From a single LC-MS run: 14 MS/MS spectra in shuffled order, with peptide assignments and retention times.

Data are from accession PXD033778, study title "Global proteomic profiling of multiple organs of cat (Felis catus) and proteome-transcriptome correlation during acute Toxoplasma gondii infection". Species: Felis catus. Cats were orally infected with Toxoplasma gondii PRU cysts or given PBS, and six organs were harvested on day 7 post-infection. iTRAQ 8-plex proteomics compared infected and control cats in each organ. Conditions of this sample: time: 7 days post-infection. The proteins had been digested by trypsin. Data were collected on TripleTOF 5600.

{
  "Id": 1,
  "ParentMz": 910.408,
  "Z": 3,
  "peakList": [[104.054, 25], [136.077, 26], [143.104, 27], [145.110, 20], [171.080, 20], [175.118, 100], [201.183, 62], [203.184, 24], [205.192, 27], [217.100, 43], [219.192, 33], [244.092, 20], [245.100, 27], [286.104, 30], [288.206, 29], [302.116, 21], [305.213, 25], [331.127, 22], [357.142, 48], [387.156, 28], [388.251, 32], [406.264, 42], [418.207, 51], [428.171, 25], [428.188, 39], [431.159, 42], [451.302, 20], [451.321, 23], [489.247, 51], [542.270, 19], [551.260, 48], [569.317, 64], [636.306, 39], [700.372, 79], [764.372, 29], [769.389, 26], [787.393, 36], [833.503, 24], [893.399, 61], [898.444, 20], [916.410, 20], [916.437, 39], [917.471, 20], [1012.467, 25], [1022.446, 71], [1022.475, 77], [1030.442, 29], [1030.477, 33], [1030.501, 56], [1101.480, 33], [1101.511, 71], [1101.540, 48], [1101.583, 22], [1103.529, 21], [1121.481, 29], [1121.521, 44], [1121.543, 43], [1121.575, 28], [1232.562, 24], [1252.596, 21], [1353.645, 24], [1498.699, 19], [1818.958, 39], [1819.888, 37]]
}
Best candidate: [+304.2054]-TYMSENAMGSTMVEEQFAGGER
Certainty: confident, 99%
Assignments:
- y1, 175.118
- y4, 418.207
- y5, 489.247
- y6, 636.306
- y7, 764.372
- y8, 893.399
- y9, 1022.446
- y10, 1121.521
- b1, 406.264
- b2, 569.317
- b3, 700.372
- b4, 787.393
- b5, 916.437
- b6, 1030.477
- b7, 1101.511
- b8, 1232.562
- y10-H2O, 1103.529
- b4-H2O, 769.389
- b5-H2O, 898.444
- b6-H2O, 1012.467
- internal-EN, 244.092
- internal-SEN, 331.127
- immonium M, 104.054
- immonium Y, 136.077
- intact tag, 305.213
Retention time: 37.1 min

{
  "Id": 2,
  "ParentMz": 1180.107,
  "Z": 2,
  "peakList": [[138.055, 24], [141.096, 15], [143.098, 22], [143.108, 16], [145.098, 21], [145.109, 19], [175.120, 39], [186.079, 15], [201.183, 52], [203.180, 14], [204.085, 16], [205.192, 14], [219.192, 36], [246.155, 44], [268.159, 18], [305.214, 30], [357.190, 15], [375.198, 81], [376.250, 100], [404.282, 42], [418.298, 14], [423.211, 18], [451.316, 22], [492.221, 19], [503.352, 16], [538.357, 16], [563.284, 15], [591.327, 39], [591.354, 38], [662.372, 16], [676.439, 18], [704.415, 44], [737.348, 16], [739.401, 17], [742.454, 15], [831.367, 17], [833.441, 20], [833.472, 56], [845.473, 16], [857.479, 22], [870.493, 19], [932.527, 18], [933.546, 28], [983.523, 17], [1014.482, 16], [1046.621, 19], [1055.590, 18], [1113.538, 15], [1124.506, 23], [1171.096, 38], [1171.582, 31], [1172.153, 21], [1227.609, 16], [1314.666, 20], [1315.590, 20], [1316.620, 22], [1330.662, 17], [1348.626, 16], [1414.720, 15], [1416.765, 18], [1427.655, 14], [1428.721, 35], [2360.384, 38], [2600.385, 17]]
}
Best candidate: [+304.2054]-ATNIEVLSNTFQFTNEAR
Certainty: confident, 99%
Assignments:
- y1, 175.120
- y2, 246.155
- y3, 375.198
- y6, 737.348
- y9, 1113.538
- b1, 376.250
- b4, 704.415
- b5, 833.472
- b6, 932.527
- y3-H2O, 357.190
- p-H2O++, 1171.096
- p-NH3++, 1171.582
- intact tag, 305.214
Retention time: 44.1 min

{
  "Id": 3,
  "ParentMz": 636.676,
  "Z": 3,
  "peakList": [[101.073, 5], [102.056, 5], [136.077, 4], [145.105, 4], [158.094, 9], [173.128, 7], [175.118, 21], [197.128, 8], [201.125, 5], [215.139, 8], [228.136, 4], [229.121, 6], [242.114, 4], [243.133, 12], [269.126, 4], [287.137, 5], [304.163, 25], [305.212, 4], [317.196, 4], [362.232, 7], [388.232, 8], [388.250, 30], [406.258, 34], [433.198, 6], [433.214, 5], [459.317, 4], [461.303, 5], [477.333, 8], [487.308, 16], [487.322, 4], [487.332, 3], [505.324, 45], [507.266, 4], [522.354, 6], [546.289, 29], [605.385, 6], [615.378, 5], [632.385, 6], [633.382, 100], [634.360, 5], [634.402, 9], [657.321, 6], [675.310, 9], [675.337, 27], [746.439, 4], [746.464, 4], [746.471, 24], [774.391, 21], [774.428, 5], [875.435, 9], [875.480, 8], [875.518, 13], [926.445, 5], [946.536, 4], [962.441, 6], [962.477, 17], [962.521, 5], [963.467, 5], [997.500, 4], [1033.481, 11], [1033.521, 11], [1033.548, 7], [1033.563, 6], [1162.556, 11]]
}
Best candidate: [+304.2054]-TVQIEASTVEIEER
Certainty: confident, 99%
Assignments:
- y1, 175.118
- y2, 304.163
- y3, 433.198
- y4, 546.289
- y5, 675.337
- y6, 774.391
- y7, 875.435
- y8, 962.477
- y9, 1033.521
- y10, 1162.556
- b1, 406.258
- b2, 505.324
- b3, 633.382
- b4, 746.471
- b5, 875.518
- b6, 946.536
- b7, 1033.563
- y1-NH3, 158.094
- y2-NH3, 287.137
- y5-H2O, 657.321
- b2-H2O, 487.322
- b3-H2O, 615.378
- a2, 477.333
- a3, 605.385
- internal-TV-CO, 173.128
- internal-TV, 201.125
- internal-IE-CO, 215.139
- internal-VQ, 228.136
- internal-IE, 243.133
- immonium E, 102.056
- intact tag, 305.212
Retention time: 31.9 min

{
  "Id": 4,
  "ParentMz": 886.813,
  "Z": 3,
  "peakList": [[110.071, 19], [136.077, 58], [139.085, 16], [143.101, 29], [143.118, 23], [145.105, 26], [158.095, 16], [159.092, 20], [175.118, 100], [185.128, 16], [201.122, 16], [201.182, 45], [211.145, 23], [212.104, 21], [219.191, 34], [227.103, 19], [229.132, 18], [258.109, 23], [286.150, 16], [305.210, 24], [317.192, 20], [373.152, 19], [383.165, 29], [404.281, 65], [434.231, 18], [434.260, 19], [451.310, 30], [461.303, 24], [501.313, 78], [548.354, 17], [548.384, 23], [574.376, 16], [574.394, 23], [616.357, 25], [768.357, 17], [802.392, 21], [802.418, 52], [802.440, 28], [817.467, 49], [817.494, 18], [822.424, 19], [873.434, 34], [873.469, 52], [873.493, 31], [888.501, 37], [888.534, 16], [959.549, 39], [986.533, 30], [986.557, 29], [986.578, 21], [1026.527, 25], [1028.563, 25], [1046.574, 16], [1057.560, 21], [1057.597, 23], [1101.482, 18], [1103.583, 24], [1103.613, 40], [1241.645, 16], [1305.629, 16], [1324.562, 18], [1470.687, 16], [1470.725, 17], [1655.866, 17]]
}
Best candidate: [+304.2054]-VGLQDAASGLQEQALAWDALAAR
Certainty: confident, 99%
Assignments:
- y1, 175.118
- y3, 317.192
- y5, 501.313
- y7, 802.418
- y8, 873.469
- y9, 986.533
- y10, 1057.597
- b1, 404.281
- b2, 461.303
- b3, 574.394
- b5, 817.467
- b6, 888.501
- b7, 959.549
- b8, 1046.574
- b9, 1103.613
- y1-NH3, 158.095
- y2-NH3, 229.132
- b8-H2O, 1028.563
- b14-NH3, 1655.866
- internal-AL, 185.128
- internal-QE, 258.109
- internal-AWD, 373.152
- immonium W, 159.092
- intact tag, 305.210
Retention time: 50.5 min

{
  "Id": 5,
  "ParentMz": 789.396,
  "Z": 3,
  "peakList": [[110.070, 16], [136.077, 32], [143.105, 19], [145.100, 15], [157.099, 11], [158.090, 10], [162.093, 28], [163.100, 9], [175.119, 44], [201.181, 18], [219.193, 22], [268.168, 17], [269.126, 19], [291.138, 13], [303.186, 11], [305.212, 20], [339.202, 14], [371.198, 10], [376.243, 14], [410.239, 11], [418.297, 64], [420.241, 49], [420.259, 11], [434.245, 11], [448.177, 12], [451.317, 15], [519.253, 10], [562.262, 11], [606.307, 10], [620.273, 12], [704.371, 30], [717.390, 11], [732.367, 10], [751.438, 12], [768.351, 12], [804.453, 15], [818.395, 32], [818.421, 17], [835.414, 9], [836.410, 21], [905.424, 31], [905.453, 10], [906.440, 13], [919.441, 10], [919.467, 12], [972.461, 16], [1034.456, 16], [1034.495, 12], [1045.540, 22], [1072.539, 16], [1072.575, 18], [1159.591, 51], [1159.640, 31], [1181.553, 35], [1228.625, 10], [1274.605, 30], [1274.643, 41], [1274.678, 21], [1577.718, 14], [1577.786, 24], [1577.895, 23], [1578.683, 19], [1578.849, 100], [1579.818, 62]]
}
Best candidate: [+304.2054]-LPSDSPGNIFESPTTSEQR
Certainty: confident, 99%
Assignments:
- y1, 175.119
- y4, 519.253
- y7, 818.395
- y8, 905.424
- y9, 1034.456
- y10, 1181.553
- b1, 418.297
- b5, 804.453
- b8, 1072.575
- y1-NH3, 158.090
- internal-PGN, 269.126
- intact tag, 305.212
Retention time: 34.4 min

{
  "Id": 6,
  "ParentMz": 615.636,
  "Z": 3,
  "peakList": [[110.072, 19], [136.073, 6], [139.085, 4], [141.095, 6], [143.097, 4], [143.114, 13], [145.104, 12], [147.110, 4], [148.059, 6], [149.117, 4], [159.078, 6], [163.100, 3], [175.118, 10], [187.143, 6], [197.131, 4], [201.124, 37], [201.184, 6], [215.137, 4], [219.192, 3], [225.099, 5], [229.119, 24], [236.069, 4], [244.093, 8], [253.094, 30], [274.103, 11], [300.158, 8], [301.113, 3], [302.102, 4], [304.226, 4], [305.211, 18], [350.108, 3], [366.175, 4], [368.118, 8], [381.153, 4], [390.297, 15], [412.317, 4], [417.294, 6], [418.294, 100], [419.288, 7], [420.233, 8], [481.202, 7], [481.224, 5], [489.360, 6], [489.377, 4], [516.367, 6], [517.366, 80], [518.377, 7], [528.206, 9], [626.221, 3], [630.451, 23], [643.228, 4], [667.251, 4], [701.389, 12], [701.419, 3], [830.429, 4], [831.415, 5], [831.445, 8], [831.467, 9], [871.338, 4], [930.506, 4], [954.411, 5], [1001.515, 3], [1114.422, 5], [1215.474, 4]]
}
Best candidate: [+304.2054]-IVITGDADIDHDQE
Certainty: fairly confident, 90%
Assignments:
- y1, 148.059
- y4, 528.206
- y5, 643.228
- y7, 871.338
- y10, 1114.422
- y11, 1215.474
- b1, 418.294
- b2, 517.366
- b3, 630.451
- a1, 390.297
- a2, 489.377
- internal-IT-CO, 187.143
- internal-DI-CO, 201.124
- internal-IT, 215.137
- internal-DH-CO, 225.099
- internal-DI, 229.119
- internal-DQ, 244.093
- internal-DH, 253.094
- internal-TGD, 274.103
- internal-IDH, 366.175
- internal-DHD, 368.118
- internal-DIDH, 481.202
- immonium H, 110.072
- intact tag, 305.211
Retention time: 29.9 min

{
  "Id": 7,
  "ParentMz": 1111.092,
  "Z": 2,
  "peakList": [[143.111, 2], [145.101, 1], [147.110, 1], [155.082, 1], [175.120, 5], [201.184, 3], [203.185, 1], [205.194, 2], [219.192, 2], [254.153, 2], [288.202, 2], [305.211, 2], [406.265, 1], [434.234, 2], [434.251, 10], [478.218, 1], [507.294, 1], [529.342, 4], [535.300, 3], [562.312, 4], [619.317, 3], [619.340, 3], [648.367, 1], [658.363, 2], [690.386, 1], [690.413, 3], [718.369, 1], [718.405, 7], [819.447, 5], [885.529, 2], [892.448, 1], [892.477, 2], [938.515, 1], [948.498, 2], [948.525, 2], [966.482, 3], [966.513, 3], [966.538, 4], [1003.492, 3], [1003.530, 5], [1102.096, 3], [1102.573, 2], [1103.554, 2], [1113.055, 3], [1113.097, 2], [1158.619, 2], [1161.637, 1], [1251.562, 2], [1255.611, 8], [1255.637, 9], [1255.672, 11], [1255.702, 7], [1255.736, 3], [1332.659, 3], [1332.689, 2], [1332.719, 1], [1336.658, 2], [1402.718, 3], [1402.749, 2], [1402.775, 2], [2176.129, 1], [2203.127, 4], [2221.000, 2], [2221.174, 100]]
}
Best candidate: [+304.2054]-EQGVTFPSGEVQEQLIR
Certainty: confident, 99%
Assignments:
- y1, 175.120
- y2, 288.202
- y4, 529.342
- y7, 885.529
- y10, 1158.619
- y11, 1255.672
- y12, 1402.718
- b1, 434.251
- b2, 562.312
- b3, 619.340
- b4, 718.405
- b5, 819.447
- b6, 966.513
- b10, 1336.658
- b6-H2O, 948.498
- a1, 406.265
- a6, 938.515
- p-H2O++, 1102.096
- p-NH3++, 1102.573
- p, 2221.174
- intact tag, 305.211
Retention time: 35.9 min

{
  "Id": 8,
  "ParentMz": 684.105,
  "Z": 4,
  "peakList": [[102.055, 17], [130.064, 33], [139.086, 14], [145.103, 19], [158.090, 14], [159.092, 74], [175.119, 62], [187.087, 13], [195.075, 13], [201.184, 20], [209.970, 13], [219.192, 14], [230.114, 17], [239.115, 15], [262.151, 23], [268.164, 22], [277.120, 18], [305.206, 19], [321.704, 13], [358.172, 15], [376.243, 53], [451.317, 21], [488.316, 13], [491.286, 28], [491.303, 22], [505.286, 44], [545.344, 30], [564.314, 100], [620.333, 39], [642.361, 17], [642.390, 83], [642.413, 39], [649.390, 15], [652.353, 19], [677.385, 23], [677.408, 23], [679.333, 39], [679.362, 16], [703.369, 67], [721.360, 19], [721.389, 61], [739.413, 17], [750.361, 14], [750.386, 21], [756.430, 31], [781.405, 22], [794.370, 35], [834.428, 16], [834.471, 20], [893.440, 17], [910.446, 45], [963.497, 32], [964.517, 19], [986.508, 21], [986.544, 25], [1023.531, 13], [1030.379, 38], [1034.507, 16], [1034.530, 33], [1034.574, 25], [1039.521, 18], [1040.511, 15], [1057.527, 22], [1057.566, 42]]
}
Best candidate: [+304.2054]-WETIEAWTQQVATENPGLISR
Certainty: confident, 99%
Assignments:
- y1, 175.119
- y2, 262.151
- y4, 488.316
- y5, 545.344
- y6, 642.390
- y6++, 321.704
- y7, 756.430
- y9, 986.544
- y10, 1057.566
- b1, 491.286
- b2, 620.333
- b3, 721.389
- b4, 834.471
- b5, 963.497
- b6, 1034.530
- y1-NH3, 158.090
- y7-NH3, 739.413
- b3-H2O, 703.369
- internal-PGL, 268.164
- internal-TQQ, 358.172
- immonium E, 102.055
- immonium W, 159.092
Retention time: 53.1 min

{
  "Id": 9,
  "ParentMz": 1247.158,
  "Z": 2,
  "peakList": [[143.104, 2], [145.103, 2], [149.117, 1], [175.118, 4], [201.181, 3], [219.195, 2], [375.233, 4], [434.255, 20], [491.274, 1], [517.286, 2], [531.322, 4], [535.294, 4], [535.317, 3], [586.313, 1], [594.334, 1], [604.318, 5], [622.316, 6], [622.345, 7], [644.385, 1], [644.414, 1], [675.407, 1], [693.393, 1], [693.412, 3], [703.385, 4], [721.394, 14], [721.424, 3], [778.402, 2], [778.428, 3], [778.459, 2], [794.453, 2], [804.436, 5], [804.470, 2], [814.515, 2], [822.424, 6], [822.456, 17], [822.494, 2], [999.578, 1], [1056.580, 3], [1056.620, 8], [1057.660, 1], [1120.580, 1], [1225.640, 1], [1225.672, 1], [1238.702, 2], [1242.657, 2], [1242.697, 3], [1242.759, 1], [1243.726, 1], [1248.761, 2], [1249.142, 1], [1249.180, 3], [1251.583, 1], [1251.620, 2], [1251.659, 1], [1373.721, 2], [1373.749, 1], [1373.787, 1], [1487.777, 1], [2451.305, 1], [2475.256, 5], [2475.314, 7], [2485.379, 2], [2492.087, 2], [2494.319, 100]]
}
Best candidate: [+304.2054]-ETSVTPSNMWGGQGLLGVSIR
Certainty: confident, 99%
Assignments:
- y1, 175.118
- y3, 375.233
- y5, 531.322
- y6, 644.414
- y8, 814.515
- y10, 999.578
- y11, 1056.620
- y12, 1242.697
- y13, 1373.749
- y14, 1487.777
- b1, 434.255
- b2, 535.294
- b3, 622.345
- b4, 721.394
- b5, 822.456
- b8, 1120.580
- b9, 1251.620
- y12-NH3, 1225.672
- b2-H2O, 517.286
- b3-H2O, 604.318
- b4-H2O, 703.385
- b5-H2O, 804.436
- a3, 594.334
- a4, 693.412
- a5, 794.453
Retention time: 46.3 min

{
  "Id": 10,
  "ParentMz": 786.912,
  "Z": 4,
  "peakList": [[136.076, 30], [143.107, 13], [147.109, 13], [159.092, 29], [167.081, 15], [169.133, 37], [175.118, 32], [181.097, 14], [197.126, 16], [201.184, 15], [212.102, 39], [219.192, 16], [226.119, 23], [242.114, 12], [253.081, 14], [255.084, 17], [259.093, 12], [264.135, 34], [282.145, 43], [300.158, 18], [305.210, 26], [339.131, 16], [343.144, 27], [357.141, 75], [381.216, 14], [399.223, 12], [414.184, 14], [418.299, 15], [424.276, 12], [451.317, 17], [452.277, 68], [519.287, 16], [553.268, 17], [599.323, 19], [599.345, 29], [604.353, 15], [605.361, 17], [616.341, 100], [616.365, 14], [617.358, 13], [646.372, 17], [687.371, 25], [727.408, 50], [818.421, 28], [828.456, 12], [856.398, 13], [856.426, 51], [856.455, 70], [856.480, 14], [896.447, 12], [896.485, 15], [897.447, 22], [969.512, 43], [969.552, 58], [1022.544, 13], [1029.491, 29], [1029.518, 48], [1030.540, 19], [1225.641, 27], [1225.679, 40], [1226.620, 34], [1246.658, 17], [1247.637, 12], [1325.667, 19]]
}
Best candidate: [+304.2054]-FFQELPGSDPVPTTVPVPNMAPSTVGR
Certainty: confident, 99%
Assignments:
- y1, 175.118
- y5, 519.287
- y6, 616.341
- y7, 687.371
- y8, 818.421
- y10, 1029.518
- y12, 1225.641
- b1, 452.277
- b2, 599.345
- b3, 727.408
- b4, 856.455
- b5, 969.552
- b9, 1325.667
- y6-NH3, 599.323
- y6-NH3++, 300.158
- a4, 828.456
- internal-PGS, 242.114
- internal-PNM, 343.144
- internal-PGSD, 357.141
- internal-VPTT, 399.223
- internal-PNMA, 414.184
- intact tag, 305.210
Retention time: 48.4 min

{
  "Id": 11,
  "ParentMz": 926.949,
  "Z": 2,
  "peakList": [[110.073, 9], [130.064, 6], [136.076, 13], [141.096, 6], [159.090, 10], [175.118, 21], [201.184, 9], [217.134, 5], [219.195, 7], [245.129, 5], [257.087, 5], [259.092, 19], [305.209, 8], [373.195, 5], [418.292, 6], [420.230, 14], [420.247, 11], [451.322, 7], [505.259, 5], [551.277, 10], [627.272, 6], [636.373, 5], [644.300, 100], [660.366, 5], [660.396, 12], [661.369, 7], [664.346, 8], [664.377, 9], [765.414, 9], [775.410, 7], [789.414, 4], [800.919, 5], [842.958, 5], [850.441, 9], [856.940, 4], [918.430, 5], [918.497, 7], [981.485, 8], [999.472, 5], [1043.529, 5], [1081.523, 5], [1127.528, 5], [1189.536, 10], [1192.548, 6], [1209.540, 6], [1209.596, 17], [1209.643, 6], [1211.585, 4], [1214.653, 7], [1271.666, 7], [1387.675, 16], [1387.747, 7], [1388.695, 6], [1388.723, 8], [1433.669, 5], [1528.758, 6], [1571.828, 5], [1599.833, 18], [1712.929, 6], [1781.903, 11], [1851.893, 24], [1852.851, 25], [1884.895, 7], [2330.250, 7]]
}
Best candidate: [+304.2054]-DMLWMLDPQEDR
Certainty: confident, 99%
Assignments:
- y1, 175.118
- y5, 644.300
- y9, 1189.536
- y11, 1433.669
- b1, 420.247
- b2, 551.277
- b3, 664.377
- b4, 850.441
- b5, 981.485
- b7, 1209.596
- y5-NH3, 627.272
- a3, 636.373
- p-NH3++, 918.430
- immonium W, 159.090
Retention time: 47.5 min

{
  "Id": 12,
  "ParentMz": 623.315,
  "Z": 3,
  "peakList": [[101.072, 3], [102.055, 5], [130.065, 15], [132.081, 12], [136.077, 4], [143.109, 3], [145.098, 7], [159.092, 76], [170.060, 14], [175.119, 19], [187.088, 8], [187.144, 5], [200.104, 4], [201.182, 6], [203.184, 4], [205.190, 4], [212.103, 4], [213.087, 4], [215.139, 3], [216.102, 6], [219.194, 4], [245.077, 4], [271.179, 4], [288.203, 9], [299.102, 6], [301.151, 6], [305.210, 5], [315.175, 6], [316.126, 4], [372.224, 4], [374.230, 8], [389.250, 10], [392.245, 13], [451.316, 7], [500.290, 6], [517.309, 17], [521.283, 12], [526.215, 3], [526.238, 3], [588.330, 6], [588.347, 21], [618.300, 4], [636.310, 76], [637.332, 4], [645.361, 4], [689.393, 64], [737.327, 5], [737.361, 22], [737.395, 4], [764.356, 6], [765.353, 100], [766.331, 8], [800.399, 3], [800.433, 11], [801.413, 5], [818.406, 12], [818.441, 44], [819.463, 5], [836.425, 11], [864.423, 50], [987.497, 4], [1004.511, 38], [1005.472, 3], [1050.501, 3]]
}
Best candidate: [+304.2054]-SEDEVWETAQTLR
Certainty: confident, 99%
Assignments:
- y1, 175.119
- y2, 288.203
- y3, 389.250
- y4, 517.309
- y5, 588.347
- y6, 689.393
- y7, 818.441
- y8, 1004.511
- b1, 392.245
- b2, 521.283
- b3, 636.310
- b4, 765.353
- b5, 864.423
- b6, 1050.501
- y2-NH3, 271.179
- y3-NH3, 372.224
- y4-NH3, 500.290
- y7-H2O, 800.433
- y7-NH3, 801.413
- y8-NH3, 987.497
- b3-H2O, 618.300
- a4, 737.361
- a5, 836.425
- internal-TL-CO, 187.144
- internal-AQ, 200.104
- internal-TL, 215.139
- internal-ED, 245.077
- internal-TAQ, 301.151
- internal-WE, 316.126
- immonium Q, 101.072
- immonium E, 102.055
- immonium W, 159.092
- intact tag, 305.210
Retention time: 35.2 min

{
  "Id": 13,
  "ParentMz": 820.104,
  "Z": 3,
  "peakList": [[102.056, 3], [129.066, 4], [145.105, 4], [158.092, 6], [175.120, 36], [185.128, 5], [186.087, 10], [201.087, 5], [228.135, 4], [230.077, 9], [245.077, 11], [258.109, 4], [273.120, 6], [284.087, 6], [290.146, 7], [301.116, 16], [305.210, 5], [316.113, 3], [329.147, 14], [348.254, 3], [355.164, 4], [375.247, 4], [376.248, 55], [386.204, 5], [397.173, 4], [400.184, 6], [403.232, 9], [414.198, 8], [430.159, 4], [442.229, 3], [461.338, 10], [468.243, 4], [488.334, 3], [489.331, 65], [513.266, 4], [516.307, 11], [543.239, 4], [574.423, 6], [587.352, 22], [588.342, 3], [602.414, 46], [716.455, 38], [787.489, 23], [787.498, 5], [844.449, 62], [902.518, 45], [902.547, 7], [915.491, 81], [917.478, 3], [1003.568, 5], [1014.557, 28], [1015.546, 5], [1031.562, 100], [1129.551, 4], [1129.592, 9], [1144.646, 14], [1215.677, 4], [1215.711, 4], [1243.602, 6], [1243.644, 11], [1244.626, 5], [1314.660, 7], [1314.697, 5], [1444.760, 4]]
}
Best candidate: [+304.2054]-ALINADELANDVAGAEALLDR
Certainty: confident, 99%
Assignments:
- y1, 175.120
- y2, 290.146
- y3, 403.232
- y4, 516.307
- y5, 587.352
- y8, 844.449
- y9, 915.491
- y10, 1014.557
- y11, 1129.592
- y12, 1243.644
- y13, 1314.660
- b1, 376.248
- b2, 489.331
- b3, 602.414
- b4, 716.455
- b5, 787.498
- b6, 902.518
- b7, 1031.562
- b8, 1144.646
- b9, 1215.677
- b11, 1444.760
- y1-NH3, 158.092
- y2-NH3, 273.120
- y3-NH3, 386.204
- a1, 348.254
- a2, 461.338
- a3, 574.423
- a7, 1003.568
- internal-AG, 129.066
- internal-LA, 185.128
- internal-NA, 186.087
- internal-AE, 201.087
- internal-IN, 228.135
- internal-ND, 230.077
- internal-DE, 245.077
- internal-GAE, 258.109
- internal-ADE, 316.113
- internal-NDV, 329.147
- internal-ANDV, 400.184
- internal-INAD, 414.198
- immonium E, 102.056
- intact tag, 305.210
Retention time: 53.2 min

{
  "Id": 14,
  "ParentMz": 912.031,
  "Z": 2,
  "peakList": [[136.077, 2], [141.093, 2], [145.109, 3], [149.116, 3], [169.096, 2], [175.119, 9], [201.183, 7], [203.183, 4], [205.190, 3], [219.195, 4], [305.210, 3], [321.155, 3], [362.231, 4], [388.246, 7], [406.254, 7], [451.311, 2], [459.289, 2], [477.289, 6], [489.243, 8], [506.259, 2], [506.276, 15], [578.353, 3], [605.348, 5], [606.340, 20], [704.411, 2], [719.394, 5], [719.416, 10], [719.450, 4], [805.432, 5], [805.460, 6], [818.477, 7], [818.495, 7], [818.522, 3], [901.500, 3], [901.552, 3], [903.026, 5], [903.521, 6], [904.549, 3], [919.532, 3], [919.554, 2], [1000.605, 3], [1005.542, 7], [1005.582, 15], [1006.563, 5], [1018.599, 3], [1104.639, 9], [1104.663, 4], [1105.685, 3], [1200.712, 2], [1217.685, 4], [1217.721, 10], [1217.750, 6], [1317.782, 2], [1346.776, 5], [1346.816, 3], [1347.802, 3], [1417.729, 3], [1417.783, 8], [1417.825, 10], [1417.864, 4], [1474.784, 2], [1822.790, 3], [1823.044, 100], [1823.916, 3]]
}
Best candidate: [+304.2054]-TAELVTVTVVPAYR
Certainty: confident, 99%
Assignments:
- y1, 175.119
- y4, 506.276
- y5, 605.348
- y6, 704.411
- y7, 805.460
- y9, 1005.582
- y10, 1104.639
- y11, 1217.721
- y12, 1346.776
- y13, 1417.825
- b1, 406.254
- b2, 477.289
- b3, 606.340
- b4, 719.416
- b5, 818.495
- b6, 919.532
- b7, 1018.599
- b10, 1317.782
- y2-NH3, 321.155
- y4-NH3, 489.243
- b2-H2O, 459.289
- b7-H2O, 1000.605
- b9-H2O, 1200.712
- a3, 578.353
- p-H2O++, 903.026
- p-NH3++, 903.521
- internal-PA, 169.096
- immonium Y, 136.077
Retention time: 37.6 min